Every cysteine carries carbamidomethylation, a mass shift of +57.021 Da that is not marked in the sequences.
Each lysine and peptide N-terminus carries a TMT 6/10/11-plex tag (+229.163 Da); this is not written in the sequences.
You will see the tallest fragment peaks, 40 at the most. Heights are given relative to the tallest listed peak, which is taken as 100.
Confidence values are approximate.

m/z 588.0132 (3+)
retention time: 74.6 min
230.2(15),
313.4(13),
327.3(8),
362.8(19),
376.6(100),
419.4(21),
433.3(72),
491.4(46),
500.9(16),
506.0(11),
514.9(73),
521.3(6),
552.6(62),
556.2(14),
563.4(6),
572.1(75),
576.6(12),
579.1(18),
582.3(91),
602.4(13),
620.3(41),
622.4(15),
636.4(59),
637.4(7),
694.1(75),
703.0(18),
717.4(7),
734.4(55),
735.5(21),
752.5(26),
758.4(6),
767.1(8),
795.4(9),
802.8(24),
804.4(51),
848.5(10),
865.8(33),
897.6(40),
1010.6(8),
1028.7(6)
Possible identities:
#1 RGPLVIYNEDK (99%)
Modified residues: only the fixed ones
Elemental formula: C74[13C]8H134N18[15N]2O22
Calculated monoisotopic mass: 1761.0191 Da
Precursor mass error: -0.7 ppm
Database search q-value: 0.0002
Protein: 60S ribosomal protein L4-B (PAPYR_3199, A0ABQ8UQ40)
Protein positions: 791-801
Fragment annotation: y2 491.4, y3 620.3, y4 734.4, y5 897.6, b4++ 327.3, b5 752.5, b6 865.8, b6++ 433.3, b7 1028.7, b7++ 514.9, b8++ 572.1, b9++ 636.4, b10++ 694.1, y3-H2O 602.4, y4-NH3 717.4, y1 or b5++ 376.6, y6++ or b7-H2O++ 506.0, precursor-H2O+++ 582.3, y4 13C 735.5

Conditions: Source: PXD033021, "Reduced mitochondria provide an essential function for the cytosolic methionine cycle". The sample material stems from Paratrimastix pyriformis. Experimental condition: material: cells; tmt channels: differential centrifugation subcellular fractions (LOPIT). For digestion, trypsin was used. The mass spectrometer used was Orbitrap Fusion, with CID as the fragmentation method. The fragment scans are low resolution (about ±0.5 m/z).